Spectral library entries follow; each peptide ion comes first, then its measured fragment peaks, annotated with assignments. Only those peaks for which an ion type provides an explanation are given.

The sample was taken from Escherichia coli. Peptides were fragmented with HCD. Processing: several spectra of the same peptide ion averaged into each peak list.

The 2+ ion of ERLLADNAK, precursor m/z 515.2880
  129.102(100) y1-H2O
  147.113(69) y1
  130.087(53) y1-NH3
  698.385(45) b6
  506.773(30) prec-NH3 2+
  812.429(24) b7
  855.465(22) a8
  506.283(22) prec-H2O 2+
  218.150(21) y2
  883.455(18) b8
  518.258(14) y5
  450.765(13) y8 2+
  332.192(11) y3
  286.151(9) b2
  269.123(8) b2-NH3
  631.341(7) y6
  201.124(7) y2-NH3
  583.357(7) b5
  795.406(6) b7-NH3
Confidence: 99%

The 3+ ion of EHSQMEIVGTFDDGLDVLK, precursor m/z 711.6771
  742.282(100) b6
  855.366(76) b7
  874.451(64) y8
  644.397(43) y6
  724.271(42) b6-H2O
  1179.587(41) y11
  1021.521(36) y9
  759.426(35) y7
  159.077(31) internal GT
  1161.578(30) y11-H2O
  147.113(28) y1
  267.109(28) b2
  260.197(25) y2
  613.239(24) b5
  837.355(24) b7-H2O
  249.098(20) b2-H2O
  474.292(20) y4
  464.188(20) b4-H2O
  954.436(18) b8
  359.264(18) y3
  595.227(16) b5-H2O
  1122.567(13) y10
  482.199(13) b4
  1260.648(13) y12-H2O
  827.370(11) a7
  216.098(10) internal SQ
  235.107(10) internal FD-CO
  258.144(10) internal VGT
  240.134(9) internal VGT-H2O
  263.103(8) internal FD
  215.102(8) internal DV
  428.185(8) b7 2+
  476.180(8) internal SQME
  261.090(8) internal ME
  1278.653(7) y12
  936.425(7) b8-H2O
  336.130(7) b3-H2O
  1011.458(7) b9
  354.140(7) b3
  187.108(5) internal DV-CO
  385.208(5) internal GLDV
  215.139(5) internal EI-CO
  243.134(5) internal EI
  587.375(5) y5
  353.156(4) internal HSQ
Confidence: 99%

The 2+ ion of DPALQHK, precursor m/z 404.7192
  70.066(100) immonium P
  347.205(75) y6 2+
  185.092(52) a2
  596.351(39) y5
  86.097(33) immonium L/I
  110.072(31) immonium H
  84.081(29) immonium K-NH3
  129.102(25) y1-H2O
  284.171(24) y2
  213.087(24) b2
  525.315(23) y4
  147.113(21) y1
  284.124(20) b3
  141.102(14) internal PA-CO
  169.097(14) internal PA
  266.160(12) y2-H2O
  130.086(12) y1-NH3
  88.040(10) a1
  394.219(8) y3-H2O
  395.203(8) y3-NH3
  547.304(7) internal PALQH
  412.229(7) y3
  101.071(6) immonium Q
  84.045(6) immonium Q-NH3
  450.245(5) internal ALQH
  379.208(5) internal LQH
  298.679(5) y5 2+
  266.115(5) b3-H2O
  195.076(4) b2-H2O
  101.108(4) immonium K
  693.402(3) y6
  397.211(3) b4
  507.304(3) y4-H2O
  410.239(3) internal PALQ
  282.181(2) internal PAL
Confidence: 99%

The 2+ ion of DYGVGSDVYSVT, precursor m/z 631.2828
  251.102(100) a2
  336.119(57) b3
  120.066(57) y1
  136.076(50) immonium Y
  279.097(37) b2
  159.113(21) internal SV-CO
  187.107(19) internal SV
  219.134(19) y2
  793.335(15) b8
  694.267(13) b7
  435.188(13) b4
  407.192(13) a4
  102.055(12) y1-H2O
  775.321(10) b8-H2O
  568.297(8) y5
  676.256(7) b7-H2O
  201.123(7) y2-H2O
  260.087(7) internal GSD
  288.156(7) y3-H2O
  561.231(6) b6-H2O
  579.238(5) b6
  1025.423(5) b10-H2O
  765.340(4) a8
  492.213(4) b5
Confidence: 99%

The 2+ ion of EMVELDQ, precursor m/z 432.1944
  72.081(100) immonium V
  130.050(82) y1-NH3
  147.076(81) y1
  86.097(78) immonium L/I
  84.045(57) immonium E-H2O
  261.090(37) b2
  102.055(36) a1
  88.040(35) immonium D
  342.148(28) b3-H2O
  233.095(26) a2
  262.103(23) y2
  245.076(23) y2-NH3
  101.071(23) immonium Q
  360.158(13) b3
  225.123(11) internal EL-H2O
  243.079(11) b2-H2O
  104.053(8) immonium M
  489.200(8) b4
  244.093(7) y2-H2O
  375.187(7) y3
  471.190(6) b4-H2O
  358.160(6) y3-NH3
  215.139(6) internal EL-CO
  342.200(5) internal VEL
  243.133(4) internal EL
  231.116(4) internal MV
  203.121(4) internal MV-CO
Confidence: 98%